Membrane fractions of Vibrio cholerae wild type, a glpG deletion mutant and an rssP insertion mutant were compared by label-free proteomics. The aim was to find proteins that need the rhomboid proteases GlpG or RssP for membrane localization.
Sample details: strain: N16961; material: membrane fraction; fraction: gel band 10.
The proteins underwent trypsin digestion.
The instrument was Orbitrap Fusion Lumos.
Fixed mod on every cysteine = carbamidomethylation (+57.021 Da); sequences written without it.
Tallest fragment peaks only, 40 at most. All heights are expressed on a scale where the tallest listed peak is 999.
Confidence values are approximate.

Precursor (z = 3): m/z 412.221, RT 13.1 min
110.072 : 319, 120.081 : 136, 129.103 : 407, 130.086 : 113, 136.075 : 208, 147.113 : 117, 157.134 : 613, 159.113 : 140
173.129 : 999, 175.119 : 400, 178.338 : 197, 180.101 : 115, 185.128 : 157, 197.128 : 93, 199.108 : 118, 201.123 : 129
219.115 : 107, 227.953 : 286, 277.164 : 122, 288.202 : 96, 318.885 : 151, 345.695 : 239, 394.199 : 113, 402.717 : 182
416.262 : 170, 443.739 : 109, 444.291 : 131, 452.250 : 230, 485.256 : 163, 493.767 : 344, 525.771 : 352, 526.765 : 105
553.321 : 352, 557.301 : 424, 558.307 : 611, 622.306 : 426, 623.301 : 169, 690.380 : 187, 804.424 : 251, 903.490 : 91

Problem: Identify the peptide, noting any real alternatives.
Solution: ALM[Oxidation]VNHHQLR (0.99)

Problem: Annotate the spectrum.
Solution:
ion	m/z
a2+	157.134
y1+	175.119
y8++	525.771
y4+	553.321
y8-CH4SO++	493.767
H immonium	110.072
y6+	804.424
y5++	345.695
y7++	452.250
y5+	690.380
y6++	402.717
y3+	416.262
b2+	185.128
y4++	277.164
y6-NH3++	394.199
y7-NH3++	443.739
y2+	288.202
y7+	903.490

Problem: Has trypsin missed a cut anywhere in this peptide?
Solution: No missed cleavages.

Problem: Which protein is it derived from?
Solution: Transcriptional regulator, DeoR family (VC_A0940, Q9KL10), residues 109 to 118.